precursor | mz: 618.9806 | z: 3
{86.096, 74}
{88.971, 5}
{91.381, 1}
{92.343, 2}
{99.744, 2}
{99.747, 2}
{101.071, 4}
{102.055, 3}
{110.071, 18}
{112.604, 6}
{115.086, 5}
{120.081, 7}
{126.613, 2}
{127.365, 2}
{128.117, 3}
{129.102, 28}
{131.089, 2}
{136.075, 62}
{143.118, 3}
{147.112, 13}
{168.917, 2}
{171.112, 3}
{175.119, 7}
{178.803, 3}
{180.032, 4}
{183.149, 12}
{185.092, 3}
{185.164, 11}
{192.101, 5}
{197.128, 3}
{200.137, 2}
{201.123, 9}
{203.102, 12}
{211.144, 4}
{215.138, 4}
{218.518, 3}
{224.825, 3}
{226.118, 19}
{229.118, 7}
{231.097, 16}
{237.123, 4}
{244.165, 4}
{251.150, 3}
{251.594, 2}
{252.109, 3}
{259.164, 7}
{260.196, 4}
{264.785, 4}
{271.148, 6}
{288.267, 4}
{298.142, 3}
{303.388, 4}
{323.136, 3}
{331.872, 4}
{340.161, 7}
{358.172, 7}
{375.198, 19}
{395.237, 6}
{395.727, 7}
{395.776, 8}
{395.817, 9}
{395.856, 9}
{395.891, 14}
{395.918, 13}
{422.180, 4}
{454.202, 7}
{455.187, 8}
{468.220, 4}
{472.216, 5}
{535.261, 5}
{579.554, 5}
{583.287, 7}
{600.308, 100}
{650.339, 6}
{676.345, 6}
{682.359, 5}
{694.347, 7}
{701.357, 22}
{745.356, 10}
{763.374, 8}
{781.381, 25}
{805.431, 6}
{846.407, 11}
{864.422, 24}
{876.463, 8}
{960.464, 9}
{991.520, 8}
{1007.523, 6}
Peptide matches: {"LDINHTSPIYTPQNNK": "99%"}
Elemental formula: C81H127N23O27
Monoisotopic mass: 1853.9272 Da
Matched intensity: 61%
Backbone bonds with an ion: 8 of 15
Species: Schistosoma mansoni
Peak annotations: 86.10 is immonium L/I, 101.07 is immonium Q, 110.07 is immonium H, 129.10 is y1-H2O, 136.08 is immonium Y, 147.11 is y1, 183.15 is internal PI-CO, 185.09 is internal SP, 201.12 is a2, 211.14 is internal PI, 226.12 is internal PQ, 229.12 is b2, 252.11 is internal NH, 340.16 is internal PQN, 358.17 is y3-NH3, 375.20 is y3, 454.20 is internal PQNN, 583.29 is y5-NH3, 600.31 is y5, 676.35 is b6-H2O, 694.35 is b6, 701.36 is y6, 763.37 is b7-H2O, 781.38 is b7, 846.41 is y7-H2O, 864.42 is y7, 991.52 is b9

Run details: Sample from Schistosoma mansoni. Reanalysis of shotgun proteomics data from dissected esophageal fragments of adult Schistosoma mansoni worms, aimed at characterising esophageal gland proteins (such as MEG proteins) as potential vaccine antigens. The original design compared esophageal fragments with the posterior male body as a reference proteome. Sample details: material: esophageal fragment of adult worm; time: adult, 45 days after mouse infection. The peptides come from proteins digested with trypsin. Mass spectrometer used: Q Exactive HF.